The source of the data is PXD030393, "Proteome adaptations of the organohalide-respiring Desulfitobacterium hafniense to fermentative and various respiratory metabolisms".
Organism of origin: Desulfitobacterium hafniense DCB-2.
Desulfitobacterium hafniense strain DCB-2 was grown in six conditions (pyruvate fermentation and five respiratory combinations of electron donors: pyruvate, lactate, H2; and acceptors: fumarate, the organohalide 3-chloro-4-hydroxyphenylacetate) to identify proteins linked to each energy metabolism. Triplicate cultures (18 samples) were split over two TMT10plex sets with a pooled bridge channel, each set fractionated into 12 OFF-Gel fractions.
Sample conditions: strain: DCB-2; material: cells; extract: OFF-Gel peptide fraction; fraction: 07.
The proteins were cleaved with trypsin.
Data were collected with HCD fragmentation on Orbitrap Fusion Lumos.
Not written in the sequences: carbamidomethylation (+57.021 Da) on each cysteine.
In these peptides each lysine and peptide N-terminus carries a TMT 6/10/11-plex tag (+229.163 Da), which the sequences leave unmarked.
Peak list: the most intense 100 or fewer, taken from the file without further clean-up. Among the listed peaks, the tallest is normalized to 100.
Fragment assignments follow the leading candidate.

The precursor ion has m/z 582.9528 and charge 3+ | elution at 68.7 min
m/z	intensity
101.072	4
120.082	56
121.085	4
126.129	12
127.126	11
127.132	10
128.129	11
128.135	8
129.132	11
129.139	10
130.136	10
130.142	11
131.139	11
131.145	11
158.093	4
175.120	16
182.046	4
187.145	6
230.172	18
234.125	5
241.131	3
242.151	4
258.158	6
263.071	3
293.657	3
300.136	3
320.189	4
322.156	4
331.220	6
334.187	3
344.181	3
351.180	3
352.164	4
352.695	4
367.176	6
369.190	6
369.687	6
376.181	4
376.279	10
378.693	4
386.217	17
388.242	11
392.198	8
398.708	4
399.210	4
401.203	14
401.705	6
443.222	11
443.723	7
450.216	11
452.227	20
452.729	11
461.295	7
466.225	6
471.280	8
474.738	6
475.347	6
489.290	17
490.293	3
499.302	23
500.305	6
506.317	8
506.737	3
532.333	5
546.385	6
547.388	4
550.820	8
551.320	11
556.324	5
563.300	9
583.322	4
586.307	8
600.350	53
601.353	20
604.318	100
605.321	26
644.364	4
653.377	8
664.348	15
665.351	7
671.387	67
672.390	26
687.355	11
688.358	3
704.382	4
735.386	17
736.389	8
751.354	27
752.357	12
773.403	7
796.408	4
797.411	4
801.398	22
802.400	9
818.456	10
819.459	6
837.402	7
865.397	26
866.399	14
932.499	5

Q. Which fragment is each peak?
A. 101.07 [immonium Q], 120.08 [immonium F], 121.09 [immonium F isotope], 126.13 [reporter], 127.13 [reporter], 127.13 [reporter], 128.13 [reporter], 128.14 [reporter], 129.13 [reporter], 129.14 [reporter], 130.14 [reporter], 130.14 [reporter], 131.14 [reporter], 131.15 [reporter], 158.09 [y1-NH3], 175.12 [y1], 230.17 [whole tag], 258.16 [y2-CH4SO], 322.16 [y2], 331.22 [b1], 386.22 [y3-CH4SO], 388.24 [b2], 450.22 [y3], 461.30 [a3], 471.28 [b3-H2O], 489.29 [b3], 490.29 [b3 isotope], 499.30 [y4-CH4SO], 500.31 [y4-CH4SO isotope], 563.30 [y4], 586.31 [b4-H2O], 600.35 [y5-CH4SO], 601.35 [y5-CH4SO isotope], 604.32 [b4], 605.32 [b4 isotope], 664.35 [y5], 665.35 [y5 isotope], 671.39 [y6-CH4SO], 672.39 [y6-CH4SO isotope], 687.36 [b5-CH4SO], 688.36 [b5-CH4SO isotope], 735.39 [y6], 736.39 [y6 isotope], 751.35 [b5], 752.36 [b5 isotope], 801.40 [b6-CH4SO], 802.40 [b6-CH4SO isotope], 818.46 [y7-CH4SO], 819.46 [y7-CH4SO isotope], 837.40 [a6], 865.40 [b6], 866.40 [b6 isotope], 932.50 [y8-CH4SO]

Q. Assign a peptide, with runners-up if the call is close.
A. TGTDM[Oxidation]NFATLQM[Oxidation]R - 0.99

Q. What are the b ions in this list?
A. b1, b2, b3, b4, b5 and b6.

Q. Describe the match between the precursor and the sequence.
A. Compared with the calculated m/z (582.9499), the error amounts to +4.9 ppm.